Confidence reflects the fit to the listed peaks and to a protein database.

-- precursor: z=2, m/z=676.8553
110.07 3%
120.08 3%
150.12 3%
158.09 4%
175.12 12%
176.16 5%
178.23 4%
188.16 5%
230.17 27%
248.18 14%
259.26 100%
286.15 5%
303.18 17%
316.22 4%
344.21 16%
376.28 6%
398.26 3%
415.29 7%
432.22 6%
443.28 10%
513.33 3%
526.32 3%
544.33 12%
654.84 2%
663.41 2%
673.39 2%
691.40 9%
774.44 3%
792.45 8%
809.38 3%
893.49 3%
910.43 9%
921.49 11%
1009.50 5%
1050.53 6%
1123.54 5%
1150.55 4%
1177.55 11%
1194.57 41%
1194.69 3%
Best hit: [TMT6plex]-NVTFTEEQR
How sure: 99%
Could also be: n/a
Modified residues: a TMT 6/10/11-plex tag on the N-terminus
Formula: C55[13C]4H94N15[15N]O20
Monoisotopic mass: 1351.6935 Da
Precursor mass error: +1.9 ppm
Explained intensity: 47%
Backbone bonds with an ion: 8 of 8
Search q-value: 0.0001
Protein: DNA-directed RNA polymerase subunit beta' (rpoC, P37871)
Location: 546-554
Protein's organism: Bacillus subtilis
Measured neutral mass: 1351.696 Da
Peak identities:
110.07 3% ?
120.08 3% immonium F
150.12 3% ?
158.09 4% y1-17
175.12 12% y1
176.16 5% ?
178.23 4% ?
188.16 5% ?
230.17 27% tag ion
248.18 14% ?
259.26 100% ?
286.15 5% y2-17
303.18 17% y2
316.22 4% a1
344.21 16% b1
376.28 6% ?
398.26 3% ?
415.29 7% a2
432.22 6% y3
443.28 10% b2
513.33 3% ?
526.32 3% b3-18
544.33 12% b3
654.84 2% ?
663.41 2% a4
673.39 2% b4-18
691.40 9% b4
774.44 3% b5-18
792.45 8% b5
809.38 3% y6
893.49 3% a6
910.43 9% y7
921.49 11% b6
1009.50 5% y8
1050.53 6% b7
1123.54 5% ?
1150.55 4% ?
1177.55 11% ?
1194.57 41% ?
1194.69 3% ?

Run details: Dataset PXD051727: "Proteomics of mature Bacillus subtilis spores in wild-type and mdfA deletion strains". organism=Bacillus subtilis PY79. Experimental condition: strain: PY79; material: mature spores; extract: high pH reversed-phase peptide fraction; fraction: 6. Protease for the digest: trypsin. Acquisition instrument: Orbitrap Fusion.